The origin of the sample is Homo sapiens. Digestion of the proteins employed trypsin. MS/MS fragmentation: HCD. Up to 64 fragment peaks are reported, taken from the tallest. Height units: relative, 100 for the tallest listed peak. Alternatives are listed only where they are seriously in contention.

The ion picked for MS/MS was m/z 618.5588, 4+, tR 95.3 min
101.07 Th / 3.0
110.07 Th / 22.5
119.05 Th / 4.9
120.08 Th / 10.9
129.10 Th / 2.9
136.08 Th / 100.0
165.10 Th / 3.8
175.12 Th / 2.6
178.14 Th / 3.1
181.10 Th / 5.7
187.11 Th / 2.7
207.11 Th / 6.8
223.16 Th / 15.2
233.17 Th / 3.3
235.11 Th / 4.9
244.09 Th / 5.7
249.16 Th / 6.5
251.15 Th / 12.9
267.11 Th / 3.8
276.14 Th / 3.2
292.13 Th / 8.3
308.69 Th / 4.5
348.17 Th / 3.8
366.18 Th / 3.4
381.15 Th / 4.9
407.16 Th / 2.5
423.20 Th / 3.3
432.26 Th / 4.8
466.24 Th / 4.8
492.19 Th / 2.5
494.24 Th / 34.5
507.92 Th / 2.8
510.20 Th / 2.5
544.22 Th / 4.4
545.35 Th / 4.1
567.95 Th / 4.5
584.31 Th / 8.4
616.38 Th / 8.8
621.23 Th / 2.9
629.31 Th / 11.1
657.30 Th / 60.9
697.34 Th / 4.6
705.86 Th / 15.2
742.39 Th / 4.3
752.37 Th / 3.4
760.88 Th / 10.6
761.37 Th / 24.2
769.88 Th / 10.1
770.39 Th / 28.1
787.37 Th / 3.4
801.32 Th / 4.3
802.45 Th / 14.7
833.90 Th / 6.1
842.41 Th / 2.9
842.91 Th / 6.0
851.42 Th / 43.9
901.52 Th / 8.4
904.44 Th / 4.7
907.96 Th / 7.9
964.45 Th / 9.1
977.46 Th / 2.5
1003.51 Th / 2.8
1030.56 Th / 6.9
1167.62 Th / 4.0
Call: HIDGAYIYQNEHEVGEAIREK
P(correct): 0.99
Molecular formula: C108H163N31O36
Calculated monoisotopic mass: 2470.1877 Da
Precursor mass error: +7.4 ppm
Intensity explained: 86%
Bonds covered: 15 of 20
From protein: Aldo-keto reductase family 1 member D1 (AKR1D1, P51857)
Protein's organism: Homo sapiens
Measured neutral mass: 2470.206 Da
Order taken from the database: H1-I2, N10-E11, G15-E16, R19-K21
Fragment ions:
101.07 Th / 3.0 "Q immonium"
110.07 Th / 22.5 "H immonium"
119.05 Th / 4.9 "unassigned"
120.08 Th / 10.9 "unassigned"
129.10 Th / 2.9 "y1-H2O"
136.08 Th / 100.0 "Y immonium"
165.10 Th / 3.8 "unassigned"
175.12 Th / 2.6 "unassigned"
178.14 Th / 3.1 "unassigned"
181.10 Th / 5.7 "unassigned"
187.11 Th / 2.7 "unassigned"
207.11 Th / 6.8 "internal-AY-CO"
223.16 Th / 15.2 "a2"
233.17 Th / 3.3 "unassigned"
235.11 Th / 4.9 "internal-AY"
244.09 Th / 5.7 "internal-NE"
249.16 Th / 6.5 "unassigned"
251.15 Th / 12.9 "b2"
267.11 Th / 3.8 "internal-EH"
276.14 Th / 3.2 "unassigned"
292.13 Th / 8.3 "internal-YQ"
308.69 Th / 4.5 "y5++"
348.17 Th / 3.8 "b3-H2O"
366.18 Th / 3.4 "b3"
381.15 Th / 4.9 "internal-NEH"
407.16 Th / 2.5 "internal-DGAY"
423.20 Th / 3.3 "b4"
432.26 Th / 4.8 "y3"
466.24 Th / 4.8 "a5"
492.19 Th / 2.5 "unassigned"
494.24 Th / 34.5 "b5"
507.92 Th / 2.8 "unassigned"
510.20 Th / 2.5 "internal-NEHE"
544.22 Th / 4.4 "unassigned"
545.35 Th / 4.1 "y4"
567.95 Th / 4.5 "y14+++"
584.31 Th / 8.4 "y10++"
616.38 Th / 8.8 "y5"
621.23 Th / 2.9 "unassigned"
629.31 Th / 11.1 "a6"
657.30 Th / 60.9 "b6"
697.34 Th / 4.6 "y12-NH3++"
705.86 Th / 15.2 "y12++"
742.39 Th / 4.3 "a7"
752.37 Th / 3.4 "b7-H2O"
760.88 Th / 10.6 "y13-H2O++"
761.37 Th / 24.2 "y13-NH3++"
769.88 Th / 10.1 "y13++"
770.39 Th / 28.1 "b7"
787.37 Th / 3.4 "unassigned"
801.32 Th / 4.3 "unassigned"
802.45 Th / 14.7 "y7"
833.90 Th / 6.1 "unassigned"
842.41 Th / 2.9 "y14-H2O++"
842.91 Th / 6.0 "y14-NH3++"
851.42 Th / 43.9 "y14++"
901.52 Th / 8.4 "y8"
904.44 Th / 4.7 "unassigned"
907.96 Th / 7.9 "y15++"
964.45 Th / 9.1 "unassigned"
977.46 Th / 2.5 "unassigned"
1003.51 Th / 2.8 "unassigned"
1030.56 Th / 6.9 "y9"
1167.62 Th / 4.0 "y10"